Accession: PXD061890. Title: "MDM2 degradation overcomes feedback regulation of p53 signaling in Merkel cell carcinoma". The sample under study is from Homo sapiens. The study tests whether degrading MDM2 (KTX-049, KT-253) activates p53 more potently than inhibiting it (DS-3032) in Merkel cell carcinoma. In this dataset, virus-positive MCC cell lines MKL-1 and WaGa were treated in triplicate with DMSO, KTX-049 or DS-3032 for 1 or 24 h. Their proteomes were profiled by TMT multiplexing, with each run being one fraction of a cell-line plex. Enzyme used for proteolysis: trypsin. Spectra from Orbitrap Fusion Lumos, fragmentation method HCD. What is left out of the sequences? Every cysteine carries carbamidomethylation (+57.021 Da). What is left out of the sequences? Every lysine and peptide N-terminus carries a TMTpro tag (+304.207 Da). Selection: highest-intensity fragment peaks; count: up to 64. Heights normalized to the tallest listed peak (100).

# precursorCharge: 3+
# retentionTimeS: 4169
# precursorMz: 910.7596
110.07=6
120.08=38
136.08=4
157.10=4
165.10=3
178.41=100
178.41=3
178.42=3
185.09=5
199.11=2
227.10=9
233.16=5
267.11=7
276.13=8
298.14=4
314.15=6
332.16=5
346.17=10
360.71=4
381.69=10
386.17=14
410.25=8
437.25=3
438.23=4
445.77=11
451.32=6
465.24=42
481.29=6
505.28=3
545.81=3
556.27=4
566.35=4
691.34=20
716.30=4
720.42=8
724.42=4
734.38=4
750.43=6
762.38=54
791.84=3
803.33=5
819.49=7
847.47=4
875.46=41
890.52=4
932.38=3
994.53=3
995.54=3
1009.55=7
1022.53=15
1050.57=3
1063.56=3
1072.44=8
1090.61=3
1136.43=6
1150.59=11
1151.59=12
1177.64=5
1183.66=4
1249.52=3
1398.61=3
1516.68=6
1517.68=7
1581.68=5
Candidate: CPEALFQPSFLGM(+15.99)ESCGIHET - secure, 99%
Modifications: oxidation on M13
Molecular formula: C112[13C]7H181N27[15N]2O38S3
Precursor mass error: +4.0 ppm
Share of listed intensity explained: 59%
Bond coverage: 13 of 20
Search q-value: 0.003
Observed mass: 2729.257 Da
Peptide ends: one end was not made by the enzyme
Annotated peaks:
- 386.17: y3 +HET
- 556.27: y5 +GI
- 716.30: y6 +C
- 803.33: y7 +S
- 932.38: y8 +E
- 1136.43: y10 +GM(+15.99)
- 1249.52: y11 +L
- 465.24: b1 +C
- 691.34: b3 +PE
- 762.38: b4 +A
- 875.46: b5 +L
- 1022.53: b6 +F
- 1150.59: b7 +Q
- 1072.44: y10-CH4SO
- 1516.68: y14-CH4SO
- 437.25: a1
- 734.38: a4
- 847.47: a5
- 994.53: a6
- 157.10: PS-CO internal
- 185.09: PS internal
- 199.11: PE-CO internal
- 227.10: PE internal
- 267.11: HE internal
- 276.13: FQ internal
- 298.14: PEA internal
- 314.15: PSF-H2O internal
- 332.16: PSF internal
- 110.07: imm(H)
- 120.08: imm(F)
- 995.54: a6 13C
- 1151.59: b7 13C
- 1517.68: y14-CH4SO 13C